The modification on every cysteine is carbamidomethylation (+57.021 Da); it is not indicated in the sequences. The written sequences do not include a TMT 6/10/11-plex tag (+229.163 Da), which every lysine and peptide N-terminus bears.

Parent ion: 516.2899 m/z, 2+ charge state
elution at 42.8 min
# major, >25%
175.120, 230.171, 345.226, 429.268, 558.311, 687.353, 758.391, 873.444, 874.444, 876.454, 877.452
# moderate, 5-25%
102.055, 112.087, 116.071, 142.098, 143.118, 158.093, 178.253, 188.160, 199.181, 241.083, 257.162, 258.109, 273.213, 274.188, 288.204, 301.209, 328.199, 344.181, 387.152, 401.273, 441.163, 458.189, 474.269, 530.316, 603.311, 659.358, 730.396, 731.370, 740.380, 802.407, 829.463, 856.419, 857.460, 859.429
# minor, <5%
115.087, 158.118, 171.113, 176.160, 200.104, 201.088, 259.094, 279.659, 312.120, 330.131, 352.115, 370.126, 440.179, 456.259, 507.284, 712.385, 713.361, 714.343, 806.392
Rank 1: AQEEAVR
Reliability: very strong, 99%
Other contenders: nothing close
Molecular formula: C40[13C]4H75N12[15N]O15
Mass error: +4.1 ppm
Matched intensity: 65%
Organism: Desulfitobacterium hafniense
Measured neutral mass: 1030.565 Da
Order taken from the database: none
Annotation:
102.055 → immonium E
112.087 → immonium R-NH3
143.118 → int(AV-CO)
158.093 → y1-NH3
171.113 → int(AV)
175.120 → y1
201.088 → int(EA)
230.171 → whole tag
241.083 → int(EE-H2O)
257.162 → y2-NH3
258.109 → int(QE)
259.094 → int(EE)
273.213 → a1
274.188 → y2
301.209 → b1
312.120 → int(EEA-H2O)
328.199 → y3-NH3
330.131 → int(EEA)
345.226 → y3
387.152 → int(QEE)
401.273 → a2
429.268 → b2
456.259 → y4-H2O
458.189 → int(QEEA)
474.269 → y4
507.284 → parent-H2O^2+
530.316 → a3
558.311 → b3
603.311 → y5
659.358 → a4
687.353 → b4
713.361 → y6-H2O
714.343 → y6-NH3
730.396 → a5
731.370 → y6
740.380 → b5-H2O
758.391 → b5
829.463 → a6
857.460 → b6

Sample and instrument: Origin (species): Desulfitobacterium hafniense DCB-2. The sample: strain: DCB-2; material: cells; extract: OFF-Gel peptide fraction; fraction: 02. The digesting enzyme was trypsin. Instrument: Orbitrap Fusion Lumos (fragmentation by HCD).